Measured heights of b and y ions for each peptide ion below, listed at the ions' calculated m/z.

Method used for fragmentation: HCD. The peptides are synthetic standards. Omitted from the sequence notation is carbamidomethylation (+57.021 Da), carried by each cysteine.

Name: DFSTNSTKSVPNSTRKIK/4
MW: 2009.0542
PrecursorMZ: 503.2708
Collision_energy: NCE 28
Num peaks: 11
147.113 1 y1
263.103 7 b2
472.288 6 y8²⁺
520.634 4 y14³⁺
554.316 11 y15³⁺
565.338 2 y10²⁺
583.327 100 y16³⁺
632.350 2 y17³⁺
679.909 1 y12²⁺
723.425 2 y13²⁺
780.447 3 y14²⁺

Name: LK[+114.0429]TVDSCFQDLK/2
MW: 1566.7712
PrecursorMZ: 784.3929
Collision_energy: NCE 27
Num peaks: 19
147.113 7 y1
260.197 12 y2
356.229 28 b2
375.224 6 y3
457.277 13 b3
503.282 4 y4
556.345 5 b4
650.351 6 y5
671.372 7 b5
727.851 30 y11²⁺
810.381 5 y6
897.413 18 y7
918.435 3 b7
1012.440 28 y8
1111.509 29 y9
1193.562 4 b9
1212.557 100 y10
1308.589 8 b10
1421.673 2 b11

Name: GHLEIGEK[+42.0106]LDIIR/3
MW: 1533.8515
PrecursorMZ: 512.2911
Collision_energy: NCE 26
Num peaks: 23
175.119 8 y1
195.088 5 b2
288.203 11 y2
308.172 6 b3
315.203 7 y5²⁺
400.255 19 y6²⁺
401.287 21 y3
437.214 18 b4
453.738 22 b8²⁺
464.777 3 y7²⁺
493.287 3 y8²⁺
510.280 3 b9²⁺
516.314 100 y4
550.298 25 b5
567.793 2 b10²⁺
607.320 15 b6
629.398 82 y5
736.362 24 b7
799.504 16 y6
906.468 28 b8
928.546 2 y7
985.568 1 y8
1134.579 3 b10

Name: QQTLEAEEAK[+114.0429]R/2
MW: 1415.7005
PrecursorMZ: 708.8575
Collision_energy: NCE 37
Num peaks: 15
175.119 22 y1
257.124 13 b2
358.172 7 b3
409.212 10 y6²⁺
417.257 5 y2
471.256 7 b4
488.294 26 y3
600.299 5 b5
617.337 31 y4
746.379 35 y5
800.378 10 b7
817.416 100 y6
946.459 88 y7
1059.543 42 y8
1160.591 74 y9

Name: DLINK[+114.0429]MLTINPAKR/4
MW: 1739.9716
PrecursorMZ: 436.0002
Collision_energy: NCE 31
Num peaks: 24
175.119 16 y1
229.118 42 b2
236.156 21 y4²⁺
293.177 21 y5²⁺
303.214 6 y2
342.202 8 b3
349.719 16 y6²⁺
374.251 7 y3
400.243 47 y7²⁺
429.252 4 y10³⁺
456.245 5 b4
456.785 54 y8²⁺
467.266 9 y11³⁺
471.304 100 y4
504.961 7 y12³⁺
522.305 24 y9²⁺
585.347 87 y5
643.374 15 y10²⁺
698.431 31 y6
700.396 17 y11²⁺
799.478 26 y7
829.424 5 b6
912.562 9 y8
1043.603 5 y9

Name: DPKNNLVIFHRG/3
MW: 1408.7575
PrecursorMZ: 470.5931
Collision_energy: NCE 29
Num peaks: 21
185.103 1 y3²⁺
213.087 1 b2
232.140 3 y2
258.638 11 y4²⁺
285.138 5 b5²⁺
315.180 21 y5²⁺
341.182 2 b3
341.680 11 b6²⁺
364.714 5 y6²⁺
369.199 26 y3
391.214 4 b7²⁺
455.225 2 b4
516.268 73 y4
535.299 5 y9²⁺
569.268 34 b5
599.346 6 y10²⁺
629.352 100 y5
647.873 1 y11²⁺
682.352 26 b6
728.420 19 y6
781.420 10 b7